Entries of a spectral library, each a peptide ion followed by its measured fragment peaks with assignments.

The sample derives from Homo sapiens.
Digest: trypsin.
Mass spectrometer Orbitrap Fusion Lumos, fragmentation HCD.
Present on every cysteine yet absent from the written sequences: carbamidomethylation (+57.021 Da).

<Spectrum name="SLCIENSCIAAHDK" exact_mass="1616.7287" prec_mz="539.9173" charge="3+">
<productMz>110.071 120.081 127.087 133.043 147.113 155.082 171.077 173.129 175.119 201.124 215.139 229.101 242.114 243.134 246.127 253.093 262.140 268.129 270.145 272.172 274.122 299.135 339.203 361.154 367.198 370.245 377.696 395.168 399.199 403.164 411.727 424.219 458.272 470.236 495.293 508.234 511.255 512.289 523.292 555.325 563.752 572.757 597.300 612.347 629.301 654.358 668.338 700.805 709.315 725.395 754.387 781.312 781.424 782.426 799.322 811.406 814.389 901.421 924.455 998.433 1015.465 1126.497 1127.488 1144.506</productMz>
<I>4 6 15 31 3 9 10 100 8 14 4 5 4 5 61 5 9 5 5 11 18 10 4 9 8 4 5 4 20 8 12 8 4 16 6 5 4 5 13 5 6 5 13 6 5 18 15 6 9 33 6 4 4 4 5 6 11 14 25 3 17 5 6 24</I>
<ann>"Imm-H" "" "" "Imm-C(cam)" "y1+" "" "" "a2+" "" "b2+" "internal-IE-CO" "" "" "internal-IE" "internal-LC-CO" "internal-HD" "y2+" "" "" "" "internal-LC" "" "" "b3+" "" "" "" "internal-AAHD" "y3+" "internal-CIE" "" "" "" "y4+" "" "y9++" "" "" "" "" "y10-H2O++" "y10++" "" "" "y11++" "y6+" "" "y12-NH3++" "y12++" "" "" "" "" "" "" "" "y7+" "y8+" "" "y9-NH3+" "y9+" "y10-H2O+" "y10-NH3+" "y10+"</ann>
</Spectrum>
Confidence in the match: confident

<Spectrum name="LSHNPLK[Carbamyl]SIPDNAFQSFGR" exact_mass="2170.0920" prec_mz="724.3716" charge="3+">
<productMz>126.502 127.087 173.129 175.119 181.345 181.355 185.092 213.087 232.140 252.109 317.687 327.130 338.182 379.208 382.209 398.167 408.720 425.214 438.242 442.240 443.233 443.729 451.746 452.223 466.241 521.247 549.279 561.257 569.768 594.299 634.330 662.362 665.364 679.390 683.374 707.389 708.369 731.384 741.368 748.413 766.420 790.464 812.405 816.437 833.464 841.464 859.479 861.497 877.489 885.459 902.486 920.496 926.449 972.560 990.576 998.546 1015.568 1033.577 1041.476 1052.448 1120.515 1121.507 1138.529 1338.656</productMz>
<I>3 11 4 4 5 4 3 6 3 3 4 6 3 2 4 6 2 17 3 5 4 3 5 11 9 2 3 4 16 10 2 7 3 5 2 3 19 3 17 4 2 3 8 3 5 2 5 2 5 4 12 8 19 4 4 2 5 4 10 3 3 7 100 2</I>
<ann>"" "" "a2+" "y1+" "" "" "internal-PD-CO" "internal-PD" "y2+" "internal-HN" "" "internal-PDN" "b3+" "y3+" "" "internal-PDNA" "b7-NH3++" "" "" "" "" "" "b8-H2O++" "b4+" "y4+" "y9++" "b5+" "y10-NH3++" "y10++" "y5+" "" "b6+" "" "" "" "" "" "" "y6+" "" "" "" "y7+" "b7-NH3+" "b7+" "" "" "" "" "" "b8-H2O+" "b8+" "y8+" "" "" "" "b9-H2O+" "b9+" "y9+" "" "y10-H2O+" "y10-NH3+" "y10+" "y12+"</ann>
</Spectrum>
Confidence in the match: probable